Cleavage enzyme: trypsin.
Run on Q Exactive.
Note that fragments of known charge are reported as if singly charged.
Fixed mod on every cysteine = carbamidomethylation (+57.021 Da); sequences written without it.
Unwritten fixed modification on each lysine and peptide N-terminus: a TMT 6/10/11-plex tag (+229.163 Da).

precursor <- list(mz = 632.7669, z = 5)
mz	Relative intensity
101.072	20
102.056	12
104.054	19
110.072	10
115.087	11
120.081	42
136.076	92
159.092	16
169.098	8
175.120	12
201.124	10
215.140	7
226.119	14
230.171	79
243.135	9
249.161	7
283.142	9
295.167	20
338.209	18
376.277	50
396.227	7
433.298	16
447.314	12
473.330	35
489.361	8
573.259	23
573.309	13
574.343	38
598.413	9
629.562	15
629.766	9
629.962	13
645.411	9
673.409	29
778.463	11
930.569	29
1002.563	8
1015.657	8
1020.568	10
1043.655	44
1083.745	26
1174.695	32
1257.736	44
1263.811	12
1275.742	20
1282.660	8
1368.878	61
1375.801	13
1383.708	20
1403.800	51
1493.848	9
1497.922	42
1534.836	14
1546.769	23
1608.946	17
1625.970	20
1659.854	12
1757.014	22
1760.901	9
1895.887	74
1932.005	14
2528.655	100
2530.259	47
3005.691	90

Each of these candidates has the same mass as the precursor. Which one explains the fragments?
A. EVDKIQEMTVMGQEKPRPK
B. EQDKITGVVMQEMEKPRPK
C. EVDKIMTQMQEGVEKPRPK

C - EVDKIMTQMQEGVEKPRPK. The counts of b and y ions that match are 6 for A, 3 for B and 14 for C.

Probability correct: 99%
Labelled peaks: {"y1": 376.277, "y2": 473.330, "y5": 1083.745, "y8": 1368.878, "y9": 1497.922, "y10": 1625.970, "y11": 1757.014, "b3": 573.309, "b4": 930.569, "b5": 1043.655, "b6": 1174.695, "b7": 1275.742, "b8": 1403.800, "b9": 1534.836, "y10-NH3": 1608.946, "b7-H2O": 1257.736, "a5": 1015.657, "a8": 1375.801, "Imm-Q": 101.072, "Imm-E": 102.056, "Imm-M": 104.054, "intact tag": 230.171}